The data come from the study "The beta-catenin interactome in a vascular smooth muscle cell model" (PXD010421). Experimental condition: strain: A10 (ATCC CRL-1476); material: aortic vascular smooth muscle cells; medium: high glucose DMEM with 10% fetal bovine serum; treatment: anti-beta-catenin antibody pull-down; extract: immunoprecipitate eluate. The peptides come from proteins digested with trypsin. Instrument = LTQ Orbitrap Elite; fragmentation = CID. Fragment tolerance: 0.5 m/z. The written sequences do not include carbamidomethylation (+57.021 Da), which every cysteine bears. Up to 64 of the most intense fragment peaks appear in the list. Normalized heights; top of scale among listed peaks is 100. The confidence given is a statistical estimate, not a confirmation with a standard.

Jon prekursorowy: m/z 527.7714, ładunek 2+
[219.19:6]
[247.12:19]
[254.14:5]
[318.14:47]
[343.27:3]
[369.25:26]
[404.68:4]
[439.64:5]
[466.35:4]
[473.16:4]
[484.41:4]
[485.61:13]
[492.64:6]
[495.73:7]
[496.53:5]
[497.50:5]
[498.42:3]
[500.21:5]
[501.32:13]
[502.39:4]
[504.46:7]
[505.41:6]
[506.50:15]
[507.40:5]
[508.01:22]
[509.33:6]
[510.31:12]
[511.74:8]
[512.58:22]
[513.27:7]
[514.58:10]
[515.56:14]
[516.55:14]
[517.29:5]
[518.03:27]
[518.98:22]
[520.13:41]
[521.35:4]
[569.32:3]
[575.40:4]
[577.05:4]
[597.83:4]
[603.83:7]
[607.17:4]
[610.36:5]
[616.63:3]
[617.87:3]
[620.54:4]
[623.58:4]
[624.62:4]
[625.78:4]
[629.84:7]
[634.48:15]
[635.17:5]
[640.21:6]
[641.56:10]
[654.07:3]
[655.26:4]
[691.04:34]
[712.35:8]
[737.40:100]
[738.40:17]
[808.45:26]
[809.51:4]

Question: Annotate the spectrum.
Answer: 737.40 y7, 318.14 b3, 808.45 y8, 369.25 y7^2+, 247.12 b2, 738.40 y7 iso1, 712.35 b7, 219.19 a2, 343.27 y3

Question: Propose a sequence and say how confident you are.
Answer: M[+15.9949]VAPPAEPAR
Reliability: confident
Next best: none close

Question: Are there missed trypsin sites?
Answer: None.